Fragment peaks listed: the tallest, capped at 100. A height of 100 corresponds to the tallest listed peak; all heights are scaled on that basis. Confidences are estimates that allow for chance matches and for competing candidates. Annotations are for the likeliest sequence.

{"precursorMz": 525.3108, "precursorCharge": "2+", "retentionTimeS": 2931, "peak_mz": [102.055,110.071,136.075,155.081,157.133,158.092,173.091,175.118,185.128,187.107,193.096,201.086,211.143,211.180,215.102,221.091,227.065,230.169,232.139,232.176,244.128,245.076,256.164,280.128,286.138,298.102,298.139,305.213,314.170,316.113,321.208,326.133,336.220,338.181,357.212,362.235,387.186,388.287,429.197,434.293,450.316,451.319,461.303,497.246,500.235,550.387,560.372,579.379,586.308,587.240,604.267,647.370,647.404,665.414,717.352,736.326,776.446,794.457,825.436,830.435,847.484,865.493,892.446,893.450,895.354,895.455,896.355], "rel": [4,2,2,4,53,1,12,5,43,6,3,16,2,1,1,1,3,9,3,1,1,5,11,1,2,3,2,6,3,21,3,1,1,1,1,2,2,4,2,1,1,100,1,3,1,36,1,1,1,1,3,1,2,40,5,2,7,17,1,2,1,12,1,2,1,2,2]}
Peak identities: {"102.055": "Imm-E", "157.133": "a(2)", "173.091": "int. AE-CO", "185.128": "b(2)", "187.107": "int. DV-CO", "201.086": "int. AE", "215.102": "int. DV", "227.065": "int. ED-H2O", "245.076": "int. ED", "256.164": "b(3)", "298.102": "int. AED-H2O", "305.213": "whole tag", "314.170": "int. LAE", "316.113": "int. AED", "429.197": "int. LAED", "434.293": "y(1)-NH3", "451.319": "y(1)", "500.235": "b(5)", "550.387": "y(2)", "647.404": "y(3)-H2O", "665.414": "y(3)", "776.446": "y(4)-H2O", "794.457": "y(4)", "847.484": "y(5)-H2O", "865.493": "y(5)"}
Peptide: ALAEDVK(tmtpro)
Confidence in the match: 98%
Modifications: a TMTpro tag on K7
Chemical formula: C40[13C]7H81N9[15N]2O15
Monoisotopic mass: 1048.6089 Da
Precursor mass error: -1.8 ppm
Share of listed intensity explained: 82%
Cleavages seen: 5 of 6
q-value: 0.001
From protein: Sulfhydryl oxidase 1 (QSOX1, O00391)
Position in protein: 82-88
Organism: Homo sapiens
Precursor neutral mass: 1048.607 Da

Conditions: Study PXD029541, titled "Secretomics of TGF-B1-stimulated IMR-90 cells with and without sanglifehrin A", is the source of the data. This sample is of Homo sapiens origin. Experimental condition: strain: IMR-90; material: lung fibroblast culture supernatant (secretome); method: TMT multiplexed, Orbitrap Fusion Lumos; extract: tryptic peptides. The protease used was trypsin.